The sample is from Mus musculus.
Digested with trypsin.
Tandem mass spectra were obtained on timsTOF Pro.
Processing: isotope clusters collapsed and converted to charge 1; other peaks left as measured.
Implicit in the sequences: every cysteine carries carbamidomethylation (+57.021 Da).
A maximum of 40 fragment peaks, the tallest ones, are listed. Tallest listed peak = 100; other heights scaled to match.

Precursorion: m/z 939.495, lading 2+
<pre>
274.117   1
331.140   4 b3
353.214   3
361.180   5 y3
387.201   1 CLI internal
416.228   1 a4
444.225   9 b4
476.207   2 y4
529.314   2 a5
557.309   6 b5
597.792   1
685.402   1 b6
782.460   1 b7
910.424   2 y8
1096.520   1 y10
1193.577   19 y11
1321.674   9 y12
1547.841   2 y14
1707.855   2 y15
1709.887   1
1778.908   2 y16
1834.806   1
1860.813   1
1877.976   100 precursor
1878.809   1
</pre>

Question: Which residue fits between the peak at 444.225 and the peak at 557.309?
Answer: They sit 113.084 apart, and that matches leucine or isoleucine (L/I) (residue mass 113.084).

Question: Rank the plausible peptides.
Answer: VACLIKPSVSISFN[Deamidated]GER [very strong, 98%]

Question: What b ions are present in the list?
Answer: b3, b4, b5, b6 and b7.

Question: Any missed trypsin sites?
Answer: No missed sites.

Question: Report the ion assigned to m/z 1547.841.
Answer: m/z 1547.841 corresponds to y14, i.e. the last 14 residues (LIKPSVSISFNGER), charge 1+.

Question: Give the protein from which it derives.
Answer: Fatty acid-binding protein 9 (Fabp9, O08716), residues 33 to 49 (other genes whose proteins hold it: 1).